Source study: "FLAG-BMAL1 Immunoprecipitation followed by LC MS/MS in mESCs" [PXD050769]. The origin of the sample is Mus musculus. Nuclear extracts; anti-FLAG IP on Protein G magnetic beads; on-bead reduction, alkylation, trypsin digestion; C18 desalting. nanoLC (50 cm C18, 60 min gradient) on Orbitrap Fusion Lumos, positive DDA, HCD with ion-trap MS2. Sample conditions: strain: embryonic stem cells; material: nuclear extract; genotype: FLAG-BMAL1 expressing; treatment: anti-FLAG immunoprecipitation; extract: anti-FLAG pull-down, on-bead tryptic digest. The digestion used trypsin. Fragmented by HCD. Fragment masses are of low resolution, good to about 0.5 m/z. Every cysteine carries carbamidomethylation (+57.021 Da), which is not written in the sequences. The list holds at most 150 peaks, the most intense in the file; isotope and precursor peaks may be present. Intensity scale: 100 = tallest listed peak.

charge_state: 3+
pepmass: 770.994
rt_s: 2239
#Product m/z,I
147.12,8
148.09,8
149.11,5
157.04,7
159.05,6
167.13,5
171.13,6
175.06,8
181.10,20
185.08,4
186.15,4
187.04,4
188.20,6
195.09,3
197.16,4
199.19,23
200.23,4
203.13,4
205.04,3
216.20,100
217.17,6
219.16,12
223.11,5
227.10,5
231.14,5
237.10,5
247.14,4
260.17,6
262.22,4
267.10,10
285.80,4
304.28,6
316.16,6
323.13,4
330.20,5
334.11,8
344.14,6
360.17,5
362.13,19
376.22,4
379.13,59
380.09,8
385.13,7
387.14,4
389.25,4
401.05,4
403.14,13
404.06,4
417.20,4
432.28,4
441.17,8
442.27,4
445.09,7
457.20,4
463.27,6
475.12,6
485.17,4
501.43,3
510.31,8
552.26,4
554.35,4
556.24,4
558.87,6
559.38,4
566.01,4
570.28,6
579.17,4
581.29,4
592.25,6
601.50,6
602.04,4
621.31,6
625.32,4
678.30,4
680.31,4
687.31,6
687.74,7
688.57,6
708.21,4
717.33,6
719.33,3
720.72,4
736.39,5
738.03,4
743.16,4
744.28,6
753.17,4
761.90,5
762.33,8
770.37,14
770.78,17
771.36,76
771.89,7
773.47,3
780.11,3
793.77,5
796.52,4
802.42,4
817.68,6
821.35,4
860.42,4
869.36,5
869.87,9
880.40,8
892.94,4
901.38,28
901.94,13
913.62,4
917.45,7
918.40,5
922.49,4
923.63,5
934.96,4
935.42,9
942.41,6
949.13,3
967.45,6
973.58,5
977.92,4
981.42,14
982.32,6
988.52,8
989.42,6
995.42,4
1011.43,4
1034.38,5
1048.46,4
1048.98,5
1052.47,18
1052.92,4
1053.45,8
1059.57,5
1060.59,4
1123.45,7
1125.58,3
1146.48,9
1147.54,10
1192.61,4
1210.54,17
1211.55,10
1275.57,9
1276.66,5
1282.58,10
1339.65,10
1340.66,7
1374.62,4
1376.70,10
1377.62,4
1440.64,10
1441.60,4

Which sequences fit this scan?
  SQYMPTYTESAATYM(ox)EHER [0.99]

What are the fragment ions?
216.20: b2 | 379.13: b3 | 901.38: y15^2 | 199.19: b2-NH3 | 362.13: b3-NH3 | 1052.47: y8 | 1210.54: y10 | 981.42: y7 | 1440.64: y12 | 1339.65: y11 | 1211.55: y10 13C | 175.06: y1 | 880.40: y6 | 510.31: b4 | 380.09: b3 13C | 1123.45: y9 | 1340.66: y11 13C | 982.32: y7 13C | 570.28: y4 | 717.33: y5 | 1441.60: y12 13C | 552.26: y4-H2O

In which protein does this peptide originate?
BCLAF1 and THRAP3 family member 3 (Bclaf3, A2AG58), residues 109 to 127.

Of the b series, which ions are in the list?
b2, b3 and b4.